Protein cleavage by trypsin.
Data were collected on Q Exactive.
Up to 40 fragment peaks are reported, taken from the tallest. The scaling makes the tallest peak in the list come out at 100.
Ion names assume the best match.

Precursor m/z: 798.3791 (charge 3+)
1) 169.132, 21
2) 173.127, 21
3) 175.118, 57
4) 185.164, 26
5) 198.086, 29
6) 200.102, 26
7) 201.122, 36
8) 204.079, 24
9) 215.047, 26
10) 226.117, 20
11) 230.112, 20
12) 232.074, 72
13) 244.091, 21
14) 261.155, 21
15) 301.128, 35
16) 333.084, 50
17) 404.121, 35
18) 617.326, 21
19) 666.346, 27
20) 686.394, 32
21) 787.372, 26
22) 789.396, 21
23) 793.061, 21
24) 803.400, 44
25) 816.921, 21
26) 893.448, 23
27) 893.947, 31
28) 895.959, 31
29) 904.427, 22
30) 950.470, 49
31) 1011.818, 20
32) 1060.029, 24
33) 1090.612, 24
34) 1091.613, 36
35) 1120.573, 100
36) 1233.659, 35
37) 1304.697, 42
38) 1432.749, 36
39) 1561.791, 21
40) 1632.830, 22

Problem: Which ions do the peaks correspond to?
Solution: 666.346 y5, 803.400 y6 +H, 950.470 y7 +F, 1120.573 y9 +GL, 1233.659 y10 +L, 617.326 y10 2+, 1304.697 y11 +A, 1432.749 y13 +GA, 1561.791 y14 +E, 1632.830 y15 +A, 816.921 y15 2+, 895.959 y17 2+ +SA, 232.074 b2 +AC[Carbamidomethyl], 404.121 b4 +GD, 204.079 a2, 200.102 internal AQ, 230.112 internal SAA, 244.091 internal DQ, 301.128 internal HY, 333.084 internal C[Carbamidomethyl]GD

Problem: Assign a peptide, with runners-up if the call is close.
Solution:
- AC[Carbamidomethyl]GDAQSAAEGAALGLFHYDQLK	confident

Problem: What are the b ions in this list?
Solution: b2 and b4.